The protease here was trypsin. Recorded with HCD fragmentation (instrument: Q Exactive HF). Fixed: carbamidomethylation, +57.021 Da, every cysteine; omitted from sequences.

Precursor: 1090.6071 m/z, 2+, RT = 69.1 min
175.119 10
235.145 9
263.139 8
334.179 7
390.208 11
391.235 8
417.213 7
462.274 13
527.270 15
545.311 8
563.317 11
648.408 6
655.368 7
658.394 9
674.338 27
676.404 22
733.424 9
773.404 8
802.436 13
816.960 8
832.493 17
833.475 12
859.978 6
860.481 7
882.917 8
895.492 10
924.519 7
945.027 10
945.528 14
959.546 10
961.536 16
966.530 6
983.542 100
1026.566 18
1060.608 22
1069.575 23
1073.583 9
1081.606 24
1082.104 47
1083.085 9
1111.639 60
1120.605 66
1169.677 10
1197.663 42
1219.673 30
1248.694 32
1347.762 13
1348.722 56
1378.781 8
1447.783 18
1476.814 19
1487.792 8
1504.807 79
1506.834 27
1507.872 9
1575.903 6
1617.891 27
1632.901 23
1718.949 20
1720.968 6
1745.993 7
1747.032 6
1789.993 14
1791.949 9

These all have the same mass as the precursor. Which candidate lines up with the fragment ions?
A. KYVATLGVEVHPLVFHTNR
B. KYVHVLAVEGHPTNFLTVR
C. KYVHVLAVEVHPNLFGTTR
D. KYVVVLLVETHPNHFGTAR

Answer: A
Matched fragment ions of the b and y series: 27 for A, 7 for B, 6 for C and 6 for D.

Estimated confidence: near certain
Peak assignments: 175.119 is y1 | 390.208 is y3 | 527.270 is y4 | 674.338 is y5 | 773.404 is y6 | 983.542 is y8 | 1120.605 is y9 | 1219.673 is y10 | 1348.722 is y11 | 1447.783 is y12 | 1504.807 is y13 | 1617.891 is y14 | 1718.949 is y15 | 859.978 is y15(2+) | 1789.993 is y16 | 895.492 is y16(2+) | 945.027 is y17(2+) | 1026.566 is y18(2+) | 391.235 is b3 | 462.274 is b4 | 563.317 is b5 | 676.404 is b6 | 733.424 is b7 | 832.493 is b8 | 961.536 is b9 | 1060.608 is b10 | 1197.663 is b11 | 966.530 is y8-NH3 | 1487.792 is y13-NH3 | 545.311 is b5-H2O | 658.394 is b6-H2O | 648.408 is a6 | 1169.677 is a11 | 1081.606 is precursor-H2O(2+) | 1082.104 is precursor-NH3(2+) | 235.145 is internal-YV-CO | 263.139 is internal-YV | 334.179 is internal-YVA | 860.481 is y15(2+) isotope | 945.528 is y17(2+) isotope